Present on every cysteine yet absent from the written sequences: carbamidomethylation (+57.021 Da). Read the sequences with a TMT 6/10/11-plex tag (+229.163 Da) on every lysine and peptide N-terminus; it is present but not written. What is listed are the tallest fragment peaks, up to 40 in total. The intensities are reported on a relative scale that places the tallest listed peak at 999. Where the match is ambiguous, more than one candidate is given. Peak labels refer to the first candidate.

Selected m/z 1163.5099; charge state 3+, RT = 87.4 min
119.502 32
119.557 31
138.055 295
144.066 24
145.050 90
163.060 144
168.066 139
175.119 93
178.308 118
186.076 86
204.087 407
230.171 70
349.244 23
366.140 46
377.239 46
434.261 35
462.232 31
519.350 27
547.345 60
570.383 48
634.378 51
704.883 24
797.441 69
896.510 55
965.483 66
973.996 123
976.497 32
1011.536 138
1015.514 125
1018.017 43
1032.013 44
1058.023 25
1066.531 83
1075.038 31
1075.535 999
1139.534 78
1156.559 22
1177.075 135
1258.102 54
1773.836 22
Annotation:
ox HexNAc fragment	138.055
ox HexNAc fragment	144.066
ox HexNAc-2H2O	168.066
y1	175.119
ox HexNAc-H2O	186.076
ox HexNAc	204.087
cleaved tag	230.171
a1	349.244
ox HexHexNAc	366.140
b1	377.239
b2	434.261
y4	462.232
a3	519.350
b3	547.345
b4	634.378
b5	797.441
b6	896.510
Y0(2+)	973.996
b7	1011.536
Y1(2+)	1075.535
Y2(2+)	1177.075
Y3(2+)	1258.102
Best match: FGLSYVDFNN(HexNAc2Hex7)VTADR at M+1
Estimated probability: 90%
Chemical formula: C143[13C]4H228N23[15N]O72
Theoretical neutral mass: 3486.5022 Da
Share of listed intensity explained: 74%
Measured neutral mass: 3487.508 Da (M+1 peak)
Residues whose order the peaks leave open: F8-V11, T12-D14

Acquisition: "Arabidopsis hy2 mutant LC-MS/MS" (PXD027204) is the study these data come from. Sample source (organism): Arabidopsis thaliana. The sample: strain: Col-4; material: seedlings; genotype: wild type; medium: half-strength Murashige and Skoog, 1% sucrose, agar; fraction: 5. Proteins were digested with trypsin. The instrument in this experiment was Orbitrap Fusion Lumos; ions were fragmented by HCD.